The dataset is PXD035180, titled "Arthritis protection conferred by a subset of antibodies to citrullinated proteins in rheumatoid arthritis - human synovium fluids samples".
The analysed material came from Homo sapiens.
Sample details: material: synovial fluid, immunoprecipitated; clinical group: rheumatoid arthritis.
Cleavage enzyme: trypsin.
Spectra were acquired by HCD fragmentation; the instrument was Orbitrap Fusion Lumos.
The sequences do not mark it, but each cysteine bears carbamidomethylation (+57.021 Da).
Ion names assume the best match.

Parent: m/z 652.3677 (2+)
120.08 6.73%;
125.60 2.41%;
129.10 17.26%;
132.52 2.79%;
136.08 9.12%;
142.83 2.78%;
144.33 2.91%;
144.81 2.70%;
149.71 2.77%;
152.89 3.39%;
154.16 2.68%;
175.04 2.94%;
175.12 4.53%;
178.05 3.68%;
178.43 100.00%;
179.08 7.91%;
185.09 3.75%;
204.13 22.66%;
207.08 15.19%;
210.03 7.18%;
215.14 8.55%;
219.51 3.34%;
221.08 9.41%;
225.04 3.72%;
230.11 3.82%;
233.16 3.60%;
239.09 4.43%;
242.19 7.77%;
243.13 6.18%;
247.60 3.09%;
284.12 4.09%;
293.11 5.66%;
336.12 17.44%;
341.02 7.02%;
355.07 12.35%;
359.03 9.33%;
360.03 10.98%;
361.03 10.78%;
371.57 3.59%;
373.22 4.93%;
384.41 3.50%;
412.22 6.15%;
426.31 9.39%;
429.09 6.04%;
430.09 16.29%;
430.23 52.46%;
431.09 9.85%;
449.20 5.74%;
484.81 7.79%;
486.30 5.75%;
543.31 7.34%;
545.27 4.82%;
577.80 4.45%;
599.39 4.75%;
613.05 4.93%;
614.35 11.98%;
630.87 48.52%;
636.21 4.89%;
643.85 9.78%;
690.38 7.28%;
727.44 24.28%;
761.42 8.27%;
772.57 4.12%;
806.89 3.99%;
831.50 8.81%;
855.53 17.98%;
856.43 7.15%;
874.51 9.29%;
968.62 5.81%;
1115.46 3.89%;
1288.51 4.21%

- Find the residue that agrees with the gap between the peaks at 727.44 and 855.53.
  Measured gap 128.09 versus residue mass 128.09: a match to lysine (K).

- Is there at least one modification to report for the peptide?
  The answer is yes: carbamylation on the N-terminus.

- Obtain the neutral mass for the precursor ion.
  By the relation M = (m/z − 1.00728) × 2, M is 1302.721 Da.

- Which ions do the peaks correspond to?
  430.23 y4+ | 727.44 y7+ | 204.13 y2+ | 855.53 y8+ | 336.12 b2+ | 129.10 y1-H2O+ | 207.08 b1+ | 614.35 y6+ | 643.85 p-NH3++ | 426.31 int(LKLA) | 874.51 b7+ | 136.08 Imm-Y | 761.42 b6+ | 179.08 a1+ | 484.81 y9++ | 543.31 y5+ | 690.38 b5+ | 412.22 y4-H2O+ | 968.62 y9+ | 449.20 b3+ | 284.12 int(PEG)

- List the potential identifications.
  [Carbamyl]-YELKLAIPEGK 85% / something else 15%

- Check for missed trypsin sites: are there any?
  The enzyme failed to cut after K4, giving a count of 1.

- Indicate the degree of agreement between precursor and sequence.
  Taking 652.3665 as the calculated m/z, the error equals +1.9 ppm.

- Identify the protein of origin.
  Apolipoprotein B-100 (APOB, P04114), residues 129 to 139.